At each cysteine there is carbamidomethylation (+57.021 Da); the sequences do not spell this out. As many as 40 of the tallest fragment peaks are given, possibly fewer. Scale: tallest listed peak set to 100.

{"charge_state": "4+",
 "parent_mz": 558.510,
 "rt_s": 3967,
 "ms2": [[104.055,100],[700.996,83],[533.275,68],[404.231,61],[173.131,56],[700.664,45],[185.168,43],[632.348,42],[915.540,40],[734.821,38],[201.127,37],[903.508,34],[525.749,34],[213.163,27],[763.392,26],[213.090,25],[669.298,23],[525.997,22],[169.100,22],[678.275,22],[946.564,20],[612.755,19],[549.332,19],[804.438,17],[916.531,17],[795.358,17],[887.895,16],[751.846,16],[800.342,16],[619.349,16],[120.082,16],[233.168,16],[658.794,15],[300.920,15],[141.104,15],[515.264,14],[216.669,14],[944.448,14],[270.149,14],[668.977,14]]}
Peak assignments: 104.055: imm. M; 404.231: y4; 515.264: y5-H2O; 525.749: y20++++; 525.997: y20++++ 13C; 533.275: y5; 632.348: y6; 658.794: y12++; 751.846: y14++; 763.392: y7; 795.358: y15++; 887.895: y17++; 944.448: y18++
Peptide: MPDLNASSVEAAMLMVEGTAR + a calcium ion in place of two protons (+37.947 Da) (site open)
Probability correct: 40%
Alternatives: -
Precursor neutral mass: 2230.011 Da

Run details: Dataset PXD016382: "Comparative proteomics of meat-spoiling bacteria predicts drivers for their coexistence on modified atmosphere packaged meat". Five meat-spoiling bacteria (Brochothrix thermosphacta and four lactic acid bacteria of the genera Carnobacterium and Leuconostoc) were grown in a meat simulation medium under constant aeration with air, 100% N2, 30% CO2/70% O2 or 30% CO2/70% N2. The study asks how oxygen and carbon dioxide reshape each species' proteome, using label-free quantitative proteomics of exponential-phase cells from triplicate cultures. Recorded for this sample: material: bacterial cells; medium: meat simulation medium; time: exponential growth phase. Digestion: trypsin. Measured on Q Exactive HF-X (HCD).